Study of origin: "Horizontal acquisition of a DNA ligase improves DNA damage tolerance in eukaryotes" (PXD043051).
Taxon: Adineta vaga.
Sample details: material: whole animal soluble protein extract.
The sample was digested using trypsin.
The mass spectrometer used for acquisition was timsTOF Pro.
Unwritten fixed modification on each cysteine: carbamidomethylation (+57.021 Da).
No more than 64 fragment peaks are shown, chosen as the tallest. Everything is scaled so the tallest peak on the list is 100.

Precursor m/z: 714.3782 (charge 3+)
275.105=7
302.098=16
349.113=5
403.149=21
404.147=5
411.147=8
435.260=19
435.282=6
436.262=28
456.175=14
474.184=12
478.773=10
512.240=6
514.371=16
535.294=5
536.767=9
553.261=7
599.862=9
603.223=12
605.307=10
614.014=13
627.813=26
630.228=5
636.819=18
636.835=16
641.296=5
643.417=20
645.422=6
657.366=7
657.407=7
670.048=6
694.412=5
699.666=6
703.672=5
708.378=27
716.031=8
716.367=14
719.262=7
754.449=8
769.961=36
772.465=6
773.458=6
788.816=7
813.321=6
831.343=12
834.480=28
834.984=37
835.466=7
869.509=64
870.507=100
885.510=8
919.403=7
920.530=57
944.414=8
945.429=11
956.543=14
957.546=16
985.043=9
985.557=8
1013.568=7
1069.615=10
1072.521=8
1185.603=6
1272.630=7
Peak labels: y4 514.371, y5 643.417, y6 772.465, y7 869.509, y7²⁺ 435.260, y8 956.543, y8²⁺ 478.773, y9 1069.615, y13²⁺ 769.961, y14²⁺ 834.480, y16²⁺ 920.530, y17²⁺ 985.043, y18²⁺ 1013.568, b3 302.098, b4 403.149, b5 474.184, b6 603.223, b8 831.343, b9 944.414, b10 1072.521, b10²⁺ 536.767, b11 1185.603, b12 1272.630, b12²⁺ 636.819, y6-H2O 754.449, b5-H2O 456.175, b8-H2O 813.321, b12-H2O²⁺ 627.813, p-H2O³⁺ 708.378, y14²⁺ M+1 834.984, y8 M+1 957.546
Candidate sequences:
- DGETAEDLLKLSPEELLLR (confidence 90%)
Chemical formula: C93H157N23O34 | Monoisotopic mass: 2140.1263 Da | Measured neutral mass: 2140.113 Da | Residues whose order the peaks leave open: D7-L8, L16-R19